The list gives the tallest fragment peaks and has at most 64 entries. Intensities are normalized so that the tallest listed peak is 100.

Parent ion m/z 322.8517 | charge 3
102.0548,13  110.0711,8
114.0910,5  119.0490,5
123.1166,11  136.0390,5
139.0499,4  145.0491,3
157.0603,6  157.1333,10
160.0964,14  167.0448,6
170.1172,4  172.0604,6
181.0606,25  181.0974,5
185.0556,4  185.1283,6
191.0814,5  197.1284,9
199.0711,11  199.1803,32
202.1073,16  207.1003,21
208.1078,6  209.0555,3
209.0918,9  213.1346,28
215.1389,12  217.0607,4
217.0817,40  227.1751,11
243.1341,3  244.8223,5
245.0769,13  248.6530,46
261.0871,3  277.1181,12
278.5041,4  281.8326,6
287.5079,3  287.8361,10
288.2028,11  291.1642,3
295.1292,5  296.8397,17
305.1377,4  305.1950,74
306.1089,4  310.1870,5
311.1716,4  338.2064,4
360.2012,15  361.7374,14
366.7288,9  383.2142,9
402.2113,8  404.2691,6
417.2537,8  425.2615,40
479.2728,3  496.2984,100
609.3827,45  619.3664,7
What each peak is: y2 288.2028, y3 425.2615, y3²⁺ 213.1346, y4 496.2984, y4²⁺ 248.6530, y5 609.3827, y5²⁺ 305.1950, y6²⁺ 361.7374, b2 245.0769, y1-H2O 114.0910, y4-NH3 479.2728, y7-H2O²⁺ 417.2537, a2 217.0817, LA-CO internal 157.1333, LA internal 185.1283, IL-CO internal 199.1803, EI-CO internal 215.1389, IL internal 227.1751, EI internal 243.1341, imm. E 102.0548, imm. H 110.0711
Ranked matches: {"DEILAHRL": "98%"}
Calculated monoisotopic mass: 965.5294 Da
Error: +4.0 ppm
Intensity explained: 62%
Protein: DNA-directed RNA polymerases I and III subunit RPAC1 (POLR1C, O15160)
Residues: 103-110
Protein's organism: Homo sapiens
Order not fixed by the main ion series: D1-E2, R7-L8

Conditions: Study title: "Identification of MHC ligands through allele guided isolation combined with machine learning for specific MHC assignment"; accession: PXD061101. Sample organism: Homo sapiens. Experimental condition: strain: LP-1; material: cell line MHC class I immunopeptides; extract: 20% acetonitrile C18 elution. Data were acquired on peptides that had not been treated with a protease. Spectra were acquired by HCD fragmentation; the instrument was Q Exactive.